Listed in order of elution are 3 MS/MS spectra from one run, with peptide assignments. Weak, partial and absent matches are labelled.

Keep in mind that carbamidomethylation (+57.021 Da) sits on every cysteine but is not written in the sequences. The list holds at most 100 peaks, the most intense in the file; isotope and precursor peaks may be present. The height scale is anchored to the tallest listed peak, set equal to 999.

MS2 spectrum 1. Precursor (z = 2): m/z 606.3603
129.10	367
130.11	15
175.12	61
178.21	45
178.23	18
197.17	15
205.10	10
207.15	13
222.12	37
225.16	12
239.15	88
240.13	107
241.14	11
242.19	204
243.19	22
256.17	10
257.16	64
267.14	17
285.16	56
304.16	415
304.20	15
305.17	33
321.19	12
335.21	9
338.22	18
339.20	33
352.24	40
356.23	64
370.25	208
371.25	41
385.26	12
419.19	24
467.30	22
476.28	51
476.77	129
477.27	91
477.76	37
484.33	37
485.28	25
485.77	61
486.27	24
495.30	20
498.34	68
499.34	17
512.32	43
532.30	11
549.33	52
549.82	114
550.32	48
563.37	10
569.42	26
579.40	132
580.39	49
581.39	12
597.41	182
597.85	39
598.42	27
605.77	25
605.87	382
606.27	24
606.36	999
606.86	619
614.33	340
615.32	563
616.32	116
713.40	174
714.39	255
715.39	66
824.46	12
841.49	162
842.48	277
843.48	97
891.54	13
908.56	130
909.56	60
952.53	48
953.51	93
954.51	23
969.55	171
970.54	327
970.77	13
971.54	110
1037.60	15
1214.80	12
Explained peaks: 175.12 [y1 +R] | 304.16 [y2 +E] | 419.19 [y3 +N(+0.98)] | 615.32 [y5 +PV] | 714.39 [y6 +V] | 842.48 [y7 +K] | 970.54 [y8 +Q] | 485.77 [y8(2+)] | 549.82 [y9(2+) +K] | 242.19 [b2 +LK] | 370.25 [b3 +Q] | 498.34 [b4 +K] | 597.41 [b5 +V] | 908.56 [b8 +PVN(+0.98)] | 1037.60 [b9 +E] | 824.46 [y7-18] | 952.53 [y8-18] | 953.51 [y8-17] | 476.77 [y8-18(2+)] | 225.16 [b2-17] | 352.24 [b3-18] | 579.40 [b5-18] | 580.39 [b5-17] | 891.54 [b8-17] | 569.42 [a5] | 597.85 [prec-17(2+)] | 606.36 [prec(2+)] | 257.16 [internal-KQ] | 356.23 [internal-QKV] | 385.26 [internal-KQK] | 484.33 [internal-KQKV] | 243.19 [b2 13C] | 305.17 [y2 13C] | 371.25 [b3 13C] | 477.27 [y8-18(2+) 13C] | 486.27 [y8(2+) 13C] | 499.34 [b4 13C] | 550.32 [y9(2+) 13C] | 581.39 [b5-17 13C] | 598.42 [b5 13C] | 606.86 [prec(2+) 13C] | 616.32 [y5 13C] | 715.39 [y6 13C] | 843.48 [y7 13C] | 909.56 [b8 13C] | 954.51 [y8-17 13C] | 971.54 [y8 13C]
Sequence: LKQKVPVN(+0.98)ER, probability 99%
Precursor error: +2.2 ppm | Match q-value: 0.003 | Neutral mass: 1210.706 Da

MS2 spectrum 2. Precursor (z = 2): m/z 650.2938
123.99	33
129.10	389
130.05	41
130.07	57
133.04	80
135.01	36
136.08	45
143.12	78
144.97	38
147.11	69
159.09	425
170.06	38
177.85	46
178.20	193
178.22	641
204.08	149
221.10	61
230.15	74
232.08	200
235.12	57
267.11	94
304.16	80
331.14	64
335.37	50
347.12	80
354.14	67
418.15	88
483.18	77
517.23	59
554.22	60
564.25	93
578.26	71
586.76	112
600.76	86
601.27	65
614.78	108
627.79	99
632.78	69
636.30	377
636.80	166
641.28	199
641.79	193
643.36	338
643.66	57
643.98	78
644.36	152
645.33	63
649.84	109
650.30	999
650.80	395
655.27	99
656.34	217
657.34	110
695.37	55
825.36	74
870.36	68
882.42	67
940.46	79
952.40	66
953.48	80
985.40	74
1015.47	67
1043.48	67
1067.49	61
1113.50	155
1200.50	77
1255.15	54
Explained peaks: 147.11 [y1 +K] | 230.15 [y2 +T(-18.01)] | 882.42 [y8] | 953.48 [y9 +A] | 1113.50 [y10 +C] | 347.12 [b2 +WC] | 418.15 [b3 +A] | 517.23 [b4 +V] | 870.36 [b7 +SEH] | 129.10 [y1-18] | 641.28 [prec-18(2+)] | 331.14 [internal-CAV] | 354.14 [internal-SEH] | 483.18 [internal-SEHE] | 133.04 [imm. C(cam)] | 159.09 [imm. W] | 641.79 [prec-18(2+) 13C]
Sequence: WCAVSEHEAT(-18.01)K, probability 55%; WCAVSEHE(-18.01)ATK, probability 10%; WCAVS(-18.01)EHEATK, probability 5%; none of these, probability 30%
Neutral mass: 1298.573 Da

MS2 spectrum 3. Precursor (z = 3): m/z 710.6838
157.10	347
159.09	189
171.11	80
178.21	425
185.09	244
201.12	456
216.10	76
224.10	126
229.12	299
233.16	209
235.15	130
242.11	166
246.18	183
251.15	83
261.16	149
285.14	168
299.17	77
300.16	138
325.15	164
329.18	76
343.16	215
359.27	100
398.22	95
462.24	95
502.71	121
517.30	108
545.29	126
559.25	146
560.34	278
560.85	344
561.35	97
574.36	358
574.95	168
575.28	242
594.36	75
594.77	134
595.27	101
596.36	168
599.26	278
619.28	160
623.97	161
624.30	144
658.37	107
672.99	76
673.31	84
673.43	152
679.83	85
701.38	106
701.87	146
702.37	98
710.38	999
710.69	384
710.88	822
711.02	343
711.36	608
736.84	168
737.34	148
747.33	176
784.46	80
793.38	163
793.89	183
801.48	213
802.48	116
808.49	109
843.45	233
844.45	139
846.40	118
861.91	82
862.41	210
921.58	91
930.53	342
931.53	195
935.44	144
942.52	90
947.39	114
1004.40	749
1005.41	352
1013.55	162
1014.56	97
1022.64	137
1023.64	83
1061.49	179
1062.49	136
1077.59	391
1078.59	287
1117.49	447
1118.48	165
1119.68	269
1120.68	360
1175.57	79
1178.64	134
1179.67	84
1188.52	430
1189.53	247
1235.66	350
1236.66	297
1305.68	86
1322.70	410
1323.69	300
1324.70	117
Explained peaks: 599.26 [y4] | 947.39 [y8] | 1004.40 [y9 +G] | 502.71 [y9(2+)] | 1117.49 [y10 +L] | 559.25 [y10(2+)] | 1188.52 [y11 +A] | 594.77 [y11(2+)] | 679.83 [y13(2+) +AV] | 736.84 [y14(2+) +N] | 793.38 [y15(2+) +L] | 861.91 [y16(2+) +H] | 574.95 [y16(3+)] | 935.44 [y17(2+) +F] | 623.97 [y17(3+)] | 672.99 [y18(3+) +F] | 261.16 [b2 +IF] | 545.29 [b4 +FH] | 658.37 [b5 +L] | 843.45 [b7 +NA] | 942.52 [b8 +V] | 1013.55 [b9 +A] | 233.16 [a2] | 517.30 [a4] | 710.69 [prec(3+)] | 299.17 [internal-LNA] | 325.15 [internal-LGD(-18.01)G] | 398.22 [internal-FHL] | 575.28 [y16(3+) 13C] | 595.27 [y11(2+) 13C] | 673.31 [y18(3+) 13C] | 711.02 [prec(3+) 13C] | 737.34 [y14(2+) 13C] | 793.89 [y15(2+) 13C] | 1005.41 [y9 13C] | 1014.56 [b9 13C] | 1118.48 [y10 13C] | 1189.53 [y11 13C]
Sequence: IFFHLNAVALGD(-18.01)GGHYTCR, probability 85%; none of these, probability 15%
Precursor error: +1.4 ppm | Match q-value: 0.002 | Protein's organism: Macaca mulatta | Neutral mass: 2129.030 Da

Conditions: The sample was sourced from Macaca mulatta. The digesting enzyme was trypsin. Spectra from Orbitrap Fusion Lumos, fragmentation method HCD.